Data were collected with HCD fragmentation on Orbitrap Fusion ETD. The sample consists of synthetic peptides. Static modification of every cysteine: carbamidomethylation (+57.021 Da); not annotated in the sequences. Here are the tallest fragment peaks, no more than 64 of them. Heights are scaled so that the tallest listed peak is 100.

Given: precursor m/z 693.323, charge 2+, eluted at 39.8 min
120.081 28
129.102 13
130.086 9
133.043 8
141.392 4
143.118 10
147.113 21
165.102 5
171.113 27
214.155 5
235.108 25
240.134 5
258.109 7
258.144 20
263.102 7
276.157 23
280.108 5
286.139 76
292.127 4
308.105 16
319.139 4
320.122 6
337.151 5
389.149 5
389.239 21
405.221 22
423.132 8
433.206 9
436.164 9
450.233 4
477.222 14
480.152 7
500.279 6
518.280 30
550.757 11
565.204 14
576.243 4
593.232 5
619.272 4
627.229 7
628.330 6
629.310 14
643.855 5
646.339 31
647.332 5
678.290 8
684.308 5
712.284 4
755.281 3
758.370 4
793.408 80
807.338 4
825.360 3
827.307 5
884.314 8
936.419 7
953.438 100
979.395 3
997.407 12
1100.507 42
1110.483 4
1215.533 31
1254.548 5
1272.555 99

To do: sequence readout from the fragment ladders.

The uncharged mass of the precursor at m/z 693.323 (2+) is 1384.631 Da.

The y ladder begins at 19.018 (water plus a proton) and is read from the C-terminus:
y1 147.113: +128.095 = K
y2 276.157: +129.044 = E
y3 389.239: +113.082 = L/I
y4 518.280: +129.041 = E
y5 646.339: +128.059 = Q
y6 793.408: +147.069 = F
y7 953.438: +160.030 = C(+57.02)
y8 1100.507: +147.069 = F
y9 1215.533: +115.026 = D
y10 1272.555: +57.022 = G
The gap from the last y ion to the whole peptide (MH+) is 113.08, which corresponds to L/I

b ladder from the N-terminus, baseline proton = 1.007:
b2 171.113: +170.106 = possibly A + V, or G + L/I
b3 286.139: +115.026 = D
b4 433.206: +147.067 = F
b5 593.232: +160.026 = C(+57.02)
b 997.407: +404.175 = a gap, not read here
b 1110.483: +113.076 = L/I
How far from the last b ion to MH+ minus water? 257.15 = possibly E + K, or R + T

Spectrum assigned to IGDFCFQEIEK (calc. 1384.633 Da). Telling L from I takes more than these masses.

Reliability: 0.99
Interpreted peaks:
* 953.44 = y7
* 1272.56 = y10
* 793.41 = y6
* 286.14 = b3
* 1100.51 = y8
* 1215.53 = y9
* 646.34 = y5
* 518.28 = y4
* 120.08 = immonium F
* 171.11 = b2
* 235.11 = int(DF-CO)
* 276.16 = y2
* 147.11 = y1
* 389.24 = y3
* 258.14 = a3
* 308.11 = int(FC)
* 477.22 = y7++
* 565.20 = int(CFQE)
* 629.31 = y5-NH3
* 129.10 = y1-H2O
* 997.41 = b8
* 550.76 = y8++
* 143.12 = a2
* 130.09 = y1-NH3
* 433.21 = b4
* 436.16 = int(CFQ)
* 133.04 = immonium C(cam)
* 423.13 = int(DFC)
* 263.10 = int(DF)
* 258.11 = int(QE)
* 936.42 = y7-NH3
* 480.15 = int(GDFC)
* 628.33 = y5-H2O
* 320.12 = int(GDF)
* 1254.55 = y10-H2O
* 647.33 = y5 isotope
* 280.11 = int(FC-CO)
* 593.23 = b5
* 1110.48 = b9
* 979.40 = b8-H2O